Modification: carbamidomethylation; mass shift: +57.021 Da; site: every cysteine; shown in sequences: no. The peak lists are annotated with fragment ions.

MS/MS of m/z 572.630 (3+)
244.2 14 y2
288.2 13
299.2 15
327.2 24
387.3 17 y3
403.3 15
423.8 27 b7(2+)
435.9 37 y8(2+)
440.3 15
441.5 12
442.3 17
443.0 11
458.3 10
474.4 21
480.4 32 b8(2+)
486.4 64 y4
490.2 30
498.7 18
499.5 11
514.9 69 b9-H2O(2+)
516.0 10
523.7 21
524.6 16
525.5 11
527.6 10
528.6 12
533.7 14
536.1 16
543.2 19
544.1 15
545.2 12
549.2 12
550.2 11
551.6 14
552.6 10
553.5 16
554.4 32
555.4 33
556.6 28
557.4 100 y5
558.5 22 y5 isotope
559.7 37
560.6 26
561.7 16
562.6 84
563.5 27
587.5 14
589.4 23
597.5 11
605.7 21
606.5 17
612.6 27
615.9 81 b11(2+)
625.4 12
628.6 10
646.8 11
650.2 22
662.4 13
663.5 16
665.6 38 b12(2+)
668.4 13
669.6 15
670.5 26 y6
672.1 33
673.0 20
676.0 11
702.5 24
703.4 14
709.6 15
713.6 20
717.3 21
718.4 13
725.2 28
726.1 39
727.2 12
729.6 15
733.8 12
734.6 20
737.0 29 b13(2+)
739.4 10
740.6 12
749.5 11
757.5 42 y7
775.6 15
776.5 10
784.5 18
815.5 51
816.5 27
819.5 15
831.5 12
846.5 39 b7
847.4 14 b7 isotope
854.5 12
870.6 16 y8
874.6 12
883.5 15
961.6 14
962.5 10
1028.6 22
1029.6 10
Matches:
1. M(ox)EFPEPVISIAVE(me)PK (prob. 0.85)
2. none of these (prob. 0.15)
Modified residues: oxidation on M1 and methylation on E13; Formula: C79H126N16O24S; Monoisotopic mass: 1714.8852 Da; Explained intensity: 31%; Backbone bonds with an ion: 7 of 14; Neutral mass: 1714.868 Da; Residues the ladder does not order: M1-V7, P14-K15

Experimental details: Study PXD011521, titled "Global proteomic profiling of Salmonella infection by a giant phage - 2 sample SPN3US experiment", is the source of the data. Cleaved with trypsin. Which instrument? LTQ Orbitrap Velos. MS2 resolution: low (0.5 m/z tolerance).